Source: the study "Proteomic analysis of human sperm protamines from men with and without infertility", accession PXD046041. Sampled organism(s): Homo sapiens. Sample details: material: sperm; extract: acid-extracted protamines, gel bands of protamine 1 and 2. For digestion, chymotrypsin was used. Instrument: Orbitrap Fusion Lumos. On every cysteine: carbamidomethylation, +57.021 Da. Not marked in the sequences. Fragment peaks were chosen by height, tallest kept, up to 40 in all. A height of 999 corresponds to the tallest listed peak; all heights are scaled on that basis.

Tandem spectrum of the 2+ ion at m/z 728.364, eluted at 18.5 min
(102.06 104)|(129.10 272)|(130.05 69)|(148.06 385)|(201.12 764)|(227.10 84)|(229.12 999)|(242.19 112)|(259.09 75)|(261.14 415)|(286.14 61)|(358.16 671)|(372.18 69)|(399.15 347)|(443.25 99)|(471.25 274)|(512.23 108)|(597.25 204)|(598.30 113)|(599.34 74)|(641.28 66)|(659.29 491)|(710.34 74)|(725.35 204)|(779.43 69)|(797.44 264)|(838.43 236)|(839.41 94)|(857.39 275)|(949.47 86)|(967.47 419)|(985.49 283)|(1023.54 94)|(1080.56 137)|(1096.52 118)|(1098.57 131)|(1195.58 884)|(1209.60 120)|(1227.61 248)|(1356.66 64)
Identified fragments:
m/z 148.06: y1
m/z 261.14: y2
m/z 659.29: y6
m/z 857.39: y8
m/z 985.49: y9
m/z 1098.57: y10
m/z 1227.61: y11
m/z 1356.66: y12
m/z 229.12: b2
m/z 358.16: b3
m/z 471.25: b4
m/z 599.34: b5
m/z 797.44: b7
m/z 1023.54: b9
m/z 1080.56: b10
m/z 1195.58: b11
m/z 598.30: b11^2+
m/z 130.05: y1-18
m/z 641.28: y6-18
m/z 967.47: y9-18
m/z 1209.60: y11-18
m/z 779.43: b7-18
m/z 201.12: a2
m/z 443.25: a4
m/z 227.10: PE internal
m/z 242.19: LK internal
m/z 259.09: EE internal
m/z 286.14: GDL internal
m/z 372.18: EEL internal
m/z 399.15: PEGD internal
m/z 512.23: PEGDL internal
m/z 597.25: PTPEGD internal
m/z 102.06: imm(E)
Proposed sequence: VEELKPTPEGDLE (firm, 99%)
Explained intensity: 89%
Cleavages seen: 10 of 12
Source protein: Beta-lactoglobulin (LGB, P02754)
Residues: 59-71
Cleavage: one end was not made by the enzyme